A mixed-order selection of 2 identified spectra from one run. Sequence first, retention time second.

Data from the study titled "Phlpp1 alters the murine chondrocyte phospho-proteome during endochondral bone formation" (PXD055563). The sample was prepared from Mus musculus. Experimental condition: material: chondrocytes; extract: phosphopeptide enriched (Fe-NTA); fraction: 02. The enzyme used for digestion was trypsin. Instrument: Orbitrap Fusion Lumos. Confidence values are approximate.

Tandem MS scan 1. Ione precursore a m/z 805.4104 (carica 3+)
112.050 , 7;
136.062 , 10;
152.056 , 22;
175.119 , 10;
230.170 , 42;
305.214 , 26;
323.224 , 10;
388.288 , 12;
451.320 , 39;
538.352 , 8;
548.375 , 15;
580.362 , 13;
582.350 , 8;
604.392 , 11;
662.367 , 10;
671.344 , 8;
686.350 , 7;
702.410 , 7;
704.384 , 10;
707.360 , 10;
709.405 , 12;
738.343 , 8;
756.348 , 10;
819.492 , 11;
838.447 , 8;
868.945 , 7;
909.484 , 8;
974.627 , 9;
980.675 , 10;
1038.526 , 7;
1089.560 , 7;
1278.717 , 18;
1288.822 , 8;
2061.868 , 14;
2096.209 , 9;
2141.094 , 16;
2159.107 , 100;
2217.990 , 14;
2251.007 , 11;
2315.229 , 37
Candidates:
1. (tmtpro)-K(tmtpro)EIS(ph)DDEAEEEK(tmtpro) [0.99]
Identified fragments:
112.050 , 7 (none);
136.062 , 10 (none);
152.056 , 22 (none);
175.119 , 10 (none);
230.170 , 42 (none);
305.214 , 26 (whole tag);
323.224 , 10 (none);
388.288 , 12 (none);
451.320 , 39 (y1);
538.352 , 8 (none);
548.375 , 15 (none);
580.362 , 13 (y2);
582.350 , 8 (b5-H3PO4++);
604.392 , 11 (none);
662.367 , 10 (none);
671.344 , 8 (none);
686.350 , 7 (none);
702.410 , 7 (none);
704.384 , 10 (b7-H3PO4++);
707.360 , 10 (none);
709.405 , 12 (y3);
738.343 , 8 (none);
756.348 , 10 (none);
819.492 , 11 (none);
838.447 , 8 (y4);
868.945 , 7 (b10-H3PO4++);
909.484 , 8 (y5);
974.627 , 9 (none);
980.675 , 10 (none);
1038.526 , 7 (y6);
1089.560 , 7 (none);
1278.717 , 18 (b6-H3PO4);
1288.822 , 8 (none);
2061.868 , 14 (none);
2096.209 , 9 (none);
2141.094 , 16 (none);
2159.107 , 100 (none);
2217.990 , 14 (none);
2251.007 , 11 (none);
2315.229 , 37 (none)
RT (min): 58.1

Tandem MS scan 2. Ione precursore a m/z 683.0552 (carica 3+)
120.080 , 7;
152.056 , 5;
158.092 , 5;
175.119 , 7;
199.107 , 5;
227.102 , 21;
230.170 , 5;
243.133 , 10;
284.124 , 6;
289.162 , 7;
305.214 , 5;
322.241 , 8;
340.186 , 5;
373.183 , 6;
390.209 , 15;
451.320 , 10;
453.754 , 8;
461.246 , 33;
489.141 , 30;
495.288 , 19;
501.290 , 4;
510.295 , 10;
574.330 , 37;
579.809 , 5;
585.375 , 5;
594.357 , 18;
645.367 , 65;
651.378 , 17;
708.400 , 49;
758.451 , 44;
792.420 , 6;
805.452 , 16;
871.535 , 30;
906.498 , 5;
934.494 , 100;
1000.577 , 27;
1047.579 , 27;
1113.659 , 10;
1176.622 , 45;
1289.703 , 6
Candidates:
1. (tmtpro)-W(kyn)VGGPEIELIAIATGGR [0.90]
Identified fragments:
120.080 , 7 (none);
152.056 , 5 (none);
158.092 , 5 (y1-NH3);
175.119 , 7 (y1);
199.107 , 5 (int. PE-CO);
227.102 , 21 (int. PE);
230.170 , 5 (none);
243.133 , 10 (int. EI);
284.124 , 6 (int. GPE);
289.162 , 7 (y3);
305.214 , 5 (whole tag);
322.241 , 8 (none);
340.186 , 5 (int. PEI);
373.183 , 6 (y4-NH3);
390.209 , 15 (y4);
451.320 , 10 (none);
453.754 , 8 (none);
461.246 , 33 (y5);
489.141 , 30 (none);
495.288 , 19 (b1);
501.290 , 4 (none);
510.295 , 10 (none);
574.330 , 37 (y6);
579.809 , 5 (none);
585.375 , 5 (none);
594.357 , 18 (b2);
645.367 , 65 (y7);
651.378 , 17 (b3);
708.400 , 49 (b4);
758.451 , 44 (y8);
792.420 , 6 (none);
805.452 , 16 (b5);
871.535 , 30 (y9);
906.498 , 5 (a6);
934.494 , 100 (b6);
1000.577 , 27 (y10);
1047.579 , 27 (b7);
1113.659 , 10 (y11);
1176.622 , 45 (b8);
1289.703 , 6 (b9)
RT (min): 126.4